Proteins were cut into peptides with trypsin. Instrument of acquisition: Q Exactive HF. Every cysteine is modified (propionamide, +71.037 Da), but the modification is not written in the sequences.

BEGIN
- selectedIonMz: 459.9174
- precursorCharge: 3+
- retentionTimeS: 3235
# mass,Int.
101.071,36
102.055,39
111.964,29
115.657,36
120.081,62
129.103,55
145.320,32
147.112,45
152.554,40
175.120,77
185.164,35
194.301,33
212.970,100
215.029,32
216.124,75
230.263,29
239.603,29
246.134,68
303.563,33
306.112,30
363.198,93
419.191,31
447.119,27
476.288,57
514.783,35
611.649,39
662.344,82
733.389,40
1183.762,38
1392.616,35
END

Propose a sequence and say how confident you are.
TGM(+15.99)ILLAGEITSR, secure, 99%

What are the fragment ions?
m/z 102.055: immonium E
m/z 175.120: y1
m/z 306.112: b3
m/z 363.198: y3
m/z 419.191: b4
m/z 476.288: y4
m/z 662.344: y6
m/z 733.389: y7

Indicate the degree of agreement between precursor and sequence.
The computed m/z is 459.9184; the error is therefore -2.2 ppm.